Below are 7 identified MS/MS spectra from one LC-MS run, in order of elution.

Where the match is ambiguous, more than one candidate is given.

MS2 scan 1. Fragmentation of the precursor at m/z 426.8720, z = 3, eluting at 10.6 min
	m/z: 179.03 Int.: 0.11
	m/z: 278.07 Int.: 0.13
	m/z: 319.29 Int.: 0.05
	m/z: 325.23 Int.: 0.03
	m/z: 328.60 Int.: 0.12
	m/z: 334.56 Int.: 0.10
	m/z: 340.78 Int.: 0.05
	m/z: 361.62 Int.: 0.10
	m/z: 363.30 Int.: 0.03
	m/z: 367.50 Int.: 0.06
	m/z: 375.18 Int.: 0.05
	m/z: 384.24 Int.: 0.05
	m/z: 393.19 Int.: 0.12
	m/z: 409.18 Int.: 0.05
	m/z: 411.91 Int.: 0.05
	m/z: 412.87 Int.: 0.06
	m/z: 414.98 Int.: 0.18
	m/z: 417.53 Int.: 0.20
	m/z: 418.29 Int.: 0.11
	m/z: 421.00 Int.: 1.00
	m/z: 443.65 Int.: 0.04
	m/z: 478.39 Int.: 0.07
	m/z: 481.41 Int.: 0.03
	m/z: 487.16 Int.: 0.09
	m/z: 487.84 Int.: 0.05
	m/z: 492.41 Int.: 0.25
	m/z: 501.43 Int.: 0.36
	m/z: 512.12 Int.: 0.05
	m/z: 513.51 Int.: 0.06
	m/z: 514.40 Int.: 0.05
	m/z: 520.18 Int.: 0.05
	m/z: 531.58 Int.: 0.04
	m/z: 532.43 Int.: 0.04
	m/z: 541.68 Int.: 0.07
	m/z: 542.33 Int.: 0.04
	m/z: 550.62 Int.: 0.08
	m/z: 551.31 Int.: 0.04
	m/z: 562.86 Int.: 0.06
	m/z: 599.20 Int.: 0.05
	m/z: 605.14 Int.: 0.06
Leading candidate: RVHTGESPHVC[Carbamidomethyl]
Confidence: very strong, 99%
Next best: none
Mods: carbamidomethylation on C11 | Backbone bonds with an ion: 5 of 10 | Termini: one end was not made by the enzyme
Peak identities: y(1) 179.03 | y(2) 278.07 | y(5) 599.20 | y(8)^2 443.65 | b(5) 551.31 | b(6)^2 340.78 | b(9)^2 501.43 | b(9)^3 334.56 | b(10)^2 550.62 | b(9)-18^2 492.41 | b(3) or y(7)^2 393.19 | p-18^3 421.00

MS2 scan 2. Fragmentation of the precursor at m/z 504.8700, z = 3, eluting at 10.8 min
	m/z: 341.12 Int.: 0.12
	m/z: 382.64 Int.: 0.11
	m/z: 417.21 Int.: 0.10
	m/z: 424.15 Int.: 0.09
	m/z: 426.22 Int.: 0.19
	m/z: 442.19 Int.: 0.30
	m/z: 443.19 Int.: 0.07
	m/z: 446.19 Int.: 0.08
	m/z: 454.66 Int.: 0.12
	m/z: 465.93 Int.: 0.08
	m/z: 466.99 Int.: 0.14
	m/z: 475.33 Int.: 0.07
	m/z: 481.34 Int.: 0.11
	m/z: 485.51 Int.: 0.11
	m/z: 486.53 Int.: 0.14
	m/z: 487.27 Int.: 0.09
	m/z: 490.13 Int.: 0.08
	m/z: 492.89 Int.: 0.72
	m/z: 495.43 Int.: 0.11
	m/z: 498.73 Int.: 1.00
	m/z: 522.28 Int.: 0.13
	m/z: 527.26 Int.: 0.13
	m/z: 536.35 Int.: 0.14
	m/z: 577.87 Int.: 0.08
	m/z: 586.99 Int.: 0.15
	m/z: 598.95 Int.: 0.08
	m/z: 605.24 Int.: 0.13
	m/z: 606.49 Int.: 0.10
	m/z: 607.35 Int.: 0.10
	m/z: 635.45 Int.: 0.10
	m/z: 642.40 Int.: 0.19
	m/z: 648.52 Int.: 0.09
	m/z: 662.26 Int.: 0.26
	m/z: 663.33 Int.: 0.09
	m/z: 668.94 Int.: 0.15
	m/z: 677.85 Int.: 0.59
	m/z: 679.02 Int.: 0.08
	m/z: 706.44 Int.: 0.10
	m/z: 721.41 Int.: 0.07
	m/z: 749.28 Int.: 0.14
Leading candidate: ASC[Carbamidomethyl]RC[Carbamidomethyl]ESGYTGQH
Confidence: very strong, 99%
Next best: none
Mods: carbamidomethylation on C3 and carbamidomethylation on C5 | Backbone bonds with an ion: 8 of 12 | Termini: one end was not made by the enzyme
Peak identities: y(3) 341.12 | y(4) 442.19 | y(5) 605.24 | y(6) 662.26 | y(7) 749.28 | y(11)^2 677.85 | y(12)^2 721.41 | b(4) 475.33 | b(6)^2 382.64 | b(7)^2 426.22 | b(8)^2 454.66 | b(9)^2 536.35 | b(10)^2 586.99 | y(4)-18 424.15 | b(10)-18^2 577.87 | p-18^3 498.73 | y(4) iso1 443.19 | y(6) iso1 663.33

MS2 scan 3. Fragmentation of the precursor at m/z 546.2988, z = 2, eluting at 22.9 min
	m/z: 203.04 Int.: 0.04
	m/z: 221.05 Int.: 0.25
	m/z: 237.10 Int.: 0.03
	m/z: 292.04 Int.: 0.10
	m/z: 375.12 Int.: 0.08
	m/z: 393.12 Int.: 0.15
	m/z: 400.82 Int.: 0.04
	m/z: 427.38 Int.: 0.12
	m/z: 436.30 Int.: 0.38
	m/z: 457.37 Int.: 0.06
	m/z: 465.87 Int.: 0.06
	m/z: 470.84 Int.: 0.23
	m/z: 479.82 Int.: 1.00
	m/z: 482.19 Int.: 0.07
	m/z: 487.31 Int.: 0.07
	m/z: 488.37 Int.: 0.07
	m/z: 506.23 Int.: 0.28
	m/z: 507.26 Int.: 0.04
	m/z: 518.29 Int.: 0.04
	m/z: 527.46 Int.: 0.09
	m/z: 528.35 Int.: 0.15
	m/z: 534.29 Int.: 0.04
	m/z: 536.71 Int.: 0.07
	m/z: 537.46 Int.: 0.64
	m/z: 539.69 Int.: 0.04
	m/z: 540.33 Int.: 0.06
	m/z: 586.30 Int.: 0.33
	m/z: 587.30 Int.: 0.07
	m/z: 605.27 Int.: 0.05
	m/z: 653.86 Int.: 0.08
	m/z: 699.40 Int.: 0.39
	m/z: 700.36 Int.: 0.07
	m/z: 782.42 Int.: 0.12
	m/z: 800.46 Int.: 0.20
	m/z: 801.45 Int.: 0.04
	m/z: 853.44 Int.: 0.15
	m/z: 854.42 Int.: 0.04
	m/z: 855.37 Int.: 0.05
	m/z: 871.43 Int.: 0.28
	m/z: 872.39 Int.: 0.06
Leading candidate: VHHLVLTASD
Confidence: strong, 90%
Next best: none
Mods: none | Backbone bonds with an ion: 7 of 9 | Termini: one end was not made by the enzyme
Peak identities: y(2) 221.05 | y(3) 292.04 | y(4) 393.12 | y(5) 506.23 | y(6) 605.27 | y(8) 855.37 | b(2) 237.10 | b(4) 487.31 | b(5) 586.30 | b(6) 699.40 | b(7) 800.46 | b(8) 871.43 | b(8)^2 436.30 | b(9)^2 479.82 | y(2)-18 203.04 | y(4)-18 375.12 | b(7)-18 782.42 | b(8)-18 853.44 | b(8)-18^2 427.38 | p-18^2 537.46 | y(5) iso1 507.26 | b(7) iso1 801.45 | b(8)-18 iso1 854.42 | b(8) iso1 872.39

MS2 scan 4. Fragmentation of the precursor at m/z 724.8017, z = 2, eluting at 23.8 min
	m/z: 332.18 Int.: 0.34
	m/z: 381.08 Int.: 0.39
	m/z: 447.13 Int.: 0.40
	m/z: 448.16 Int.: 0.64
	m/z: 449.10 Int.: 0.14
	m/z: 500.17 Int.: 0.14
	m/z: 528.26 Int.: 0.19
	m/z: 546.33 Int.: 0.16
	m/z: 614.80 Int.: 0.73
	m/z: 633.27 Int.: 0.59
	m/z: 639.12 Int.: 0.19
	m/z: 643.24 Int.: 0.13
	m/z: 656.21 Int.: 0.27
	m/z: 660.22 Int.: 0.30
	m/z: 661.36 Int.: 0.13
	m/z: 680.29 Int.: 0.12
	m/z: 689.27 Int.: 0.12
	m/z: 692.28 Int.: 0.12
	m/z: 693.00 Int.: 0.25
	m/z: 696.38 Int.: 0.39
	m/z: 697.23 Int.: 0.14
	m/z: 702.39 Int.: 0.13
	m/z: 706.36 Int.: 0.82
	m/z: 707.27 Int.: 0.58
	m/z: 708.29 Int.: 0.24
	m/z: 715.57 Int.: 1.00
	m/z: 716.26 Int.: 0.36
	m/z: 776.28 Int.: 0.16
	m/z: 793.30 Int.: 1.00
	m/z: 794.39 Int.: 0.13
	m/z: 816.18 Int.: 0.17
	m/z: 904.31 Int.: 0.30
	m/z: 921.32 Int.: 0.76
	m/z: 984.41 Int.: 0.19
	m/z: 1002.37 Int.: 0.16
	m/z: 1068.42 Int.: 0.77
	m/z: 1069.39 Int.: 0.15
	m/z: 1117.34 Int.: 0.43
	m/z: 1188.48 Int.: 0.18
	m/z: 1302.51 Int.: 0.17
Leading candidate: YGC[Carbamidomethyl]FQC[Carbamidomethyl]SVDGQK
Confidence: very strong, 99%
Next best: none
Mods: carbamidomethylation on C3 and carbamidomethylation on C6 | Backbone bonds with an ion: 10 of 11 | Termini: one end was not made by the enzyme
Peak identities: y(3) 332.18 | y(4) 447.13 | y(5) 546.33 | y(6) 633.27 | y(7) 793.30 | y(8) 921.32 | y(9) 1068.42 | y(10)^2 614.80 | y(11)^2 643.24 | b(3) 381.08 | b(5) 656.21 | b(6) 816.18 | b(8) 1002.37 | b(9) 1117.34 | b(11) 1302.51 | y(7)-17 776.28 | y(8)-17 904.31 | b(5)-17 639.12 | b(8)-18 984.41 | a(4) 500.17 | y(5)-18 or b(4) 528.26 | p-18^2 715.57 | y(7) iso1 794.39 | y(9) iso1 1069.39

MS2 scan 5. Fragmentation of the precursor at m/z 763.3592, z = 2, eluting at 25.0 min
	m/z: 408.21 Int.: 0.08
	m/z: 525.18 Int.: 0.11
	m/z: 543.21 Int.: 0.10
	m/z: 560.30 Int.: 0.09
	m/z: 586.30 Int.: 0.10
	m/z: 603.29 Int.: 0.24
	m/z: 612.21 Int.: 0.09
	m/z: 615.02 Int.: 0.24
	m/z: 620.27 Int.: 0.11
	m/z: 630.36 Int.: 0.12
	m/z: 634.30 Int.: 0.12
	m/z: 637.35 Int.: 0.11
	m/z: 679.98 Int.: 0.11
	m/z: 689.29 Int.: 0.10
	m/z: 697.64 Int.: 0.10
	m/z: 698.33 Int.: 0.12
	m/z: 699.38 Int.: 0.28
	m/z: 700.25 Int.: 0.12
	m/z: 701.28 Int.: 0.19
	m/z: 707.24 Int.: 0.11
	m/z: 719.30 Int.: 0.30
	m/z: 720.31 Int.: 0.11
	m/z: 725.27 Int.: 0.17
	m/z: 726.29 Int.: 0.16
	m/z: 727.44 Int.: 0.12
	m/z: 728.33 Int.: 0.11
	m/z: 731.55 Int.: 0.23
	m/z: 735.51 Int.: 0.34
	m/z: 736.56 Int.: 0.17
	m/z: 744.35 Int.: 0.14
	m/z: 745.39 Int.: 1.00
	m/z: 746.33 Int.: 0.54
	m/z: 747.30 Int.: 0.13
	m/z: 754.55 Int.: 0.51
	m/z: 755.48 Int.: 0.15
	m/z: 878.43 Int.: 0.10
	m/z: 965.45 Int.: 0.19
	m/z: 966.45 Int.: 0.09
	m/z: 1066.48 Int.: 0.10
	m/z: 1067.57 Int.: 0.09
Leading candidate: EDNTTSIKTQM[Oxidation]EL
Confidence: very strong, 99%
Next best: none
Mods: oxidation on M11 | Backbone bonds with an ion: 5 of 12 | Termini: one end was not made by the enzyme
Peak identities: y(3) 408.21 | y(5) 637.35 | y(7) 878.43 | y(8) 965.45 | y(9) 1066.48 | b(5)-18 543.21 | b(6)-18 630.36 | b(7)-17 744.35 | y(5)-17 or a(6) 620.27 | p-18^2 754.55 | y(8) iso1 966.45

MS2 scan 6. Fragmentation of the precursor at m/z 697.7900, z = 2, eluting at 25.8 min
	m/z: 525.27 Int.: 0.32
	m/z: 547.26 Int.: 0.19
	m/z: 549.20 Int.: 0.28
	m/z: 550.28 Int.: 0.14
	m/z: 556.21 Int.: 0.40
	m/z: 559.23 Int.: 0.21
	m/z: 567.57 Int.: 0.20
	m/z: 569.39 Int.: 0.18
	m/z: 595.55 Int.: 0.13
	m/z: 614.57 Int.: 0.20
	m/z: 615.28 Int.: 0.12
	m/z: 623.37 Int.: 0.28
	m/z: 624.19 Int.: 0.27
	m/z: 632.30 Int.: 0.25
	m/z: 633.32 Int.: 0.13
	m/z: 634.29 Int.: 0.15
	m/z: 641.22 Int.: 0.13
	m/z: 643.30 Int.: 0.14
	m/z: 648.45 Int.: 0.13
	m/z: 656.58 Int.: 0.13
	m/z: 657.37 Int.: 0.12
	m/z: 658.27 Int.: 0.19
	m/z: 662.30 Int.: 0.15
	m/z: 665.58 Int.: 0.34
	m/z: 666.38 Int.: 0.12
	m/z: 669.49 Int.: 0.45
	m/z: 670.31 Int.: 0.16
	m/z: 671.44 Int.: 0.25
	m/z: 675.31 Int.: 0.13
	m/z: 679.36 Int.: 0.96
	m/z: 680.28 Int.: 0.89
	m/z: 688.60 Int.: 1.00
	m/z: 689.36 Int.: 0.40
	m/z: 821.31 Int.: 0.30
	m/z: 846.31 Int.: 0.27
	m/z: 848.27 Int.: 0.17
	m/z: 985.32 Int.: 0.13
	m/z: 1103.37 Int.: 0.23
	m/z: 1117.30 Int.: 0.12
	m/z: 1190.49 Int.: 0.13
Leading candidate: FYVHPDSPC[Carbamidomethyl]SGE
Confidence: very strong, 99%
Next best: none
Mods: carbamidomethylation on C9 | Backbone bonds with an ion: 5 of 11 | Termini: one end was not made by the enzyme
Peak identities: y(5) 549.20 | y(8) 848.27 | y(9) 985.32 | b(4) 547.26 | b(7) 846.31 | b(9) 1103.37 | b(10) 1190.49 | p-18^2 688.60 | y(5) iso1 550.28

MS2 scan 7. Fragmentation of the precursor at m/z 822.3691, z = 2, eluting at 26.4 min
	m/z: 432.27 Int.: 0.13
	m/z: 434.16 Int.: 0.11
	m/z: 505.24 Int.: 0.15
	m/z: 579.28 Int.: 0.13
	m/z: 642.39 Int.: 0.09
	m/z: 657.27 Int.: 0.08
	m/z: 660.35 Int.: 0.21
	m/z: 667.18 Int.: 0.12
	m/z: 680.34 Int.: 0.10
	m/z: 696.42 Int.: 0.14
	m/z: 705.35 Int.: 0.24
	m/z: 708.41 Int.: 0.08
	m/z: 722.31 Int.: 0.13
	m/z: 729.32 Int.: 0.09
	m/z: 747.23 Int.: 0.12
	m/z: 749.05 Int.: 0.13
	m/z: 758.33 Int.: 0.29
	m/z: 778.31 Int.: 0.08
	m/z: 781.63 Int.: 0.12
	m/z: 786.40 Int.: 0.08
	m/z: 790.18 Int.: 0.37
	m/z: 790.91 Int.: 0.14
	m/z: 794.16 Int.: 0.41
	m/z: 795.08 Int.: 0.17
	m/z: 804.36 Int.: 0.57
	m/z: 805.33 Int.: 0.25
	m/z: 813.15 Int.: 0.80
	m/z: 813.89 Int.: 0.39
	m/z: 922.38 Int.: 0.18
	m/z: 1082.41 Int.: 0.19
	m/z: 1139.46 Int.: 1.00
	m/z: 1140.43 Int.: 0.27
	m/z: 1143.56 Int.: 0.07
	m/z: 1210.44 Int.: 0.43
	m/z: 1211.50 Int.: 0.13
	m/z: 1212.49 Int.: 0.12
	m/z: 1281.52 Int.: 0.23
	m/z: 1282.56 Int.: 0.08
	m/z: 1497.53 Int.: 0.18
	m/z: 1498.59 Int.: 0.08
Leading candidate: FSQAAGC[Carbamidomethyl]QNTM[Oxidation]WVK
Confidence: very strong, 99%
Next best: none
Mods: carbamidomethylation on C7 and oxidation on M11 | Backbone bonds with an ion: 11 of 13 | Termini: one end was not made by the enzyme
Peak identities: y(3) 432.27 | y(4) 579.28 | y(5) 680.34 | y(6) 794.16 | y(7) 922.38 | y(8) 1082.41 | y(9) 1139.46 | y(10) 1210.44 | y(11) 1281.52 | y(13)^2 749.05 | b(4) 434.16 | b(5) 505.24 | b(7) 722.31 | b(13) 1497.53 | y(12)-18^2 696.42 | y(12)^2 or b(7)-17 705.35 | p-18^2 813.15 | y(6) iso1 795.08 | y(9) iso1 1140.43 | y(10) iso1 1211.50 | y(11) iso1 1282.56 | b(13) iso1 1498.59

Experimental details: The sample: run type: standard; material: synthetic tryptic peptide pool. Precursors were fragmented using CID; instrument: Orbitrap Fusion ETD. Fragments were measured at unit resolution, so match them within 0.5 m/z. No biological sample was used; the peptides were synthesised.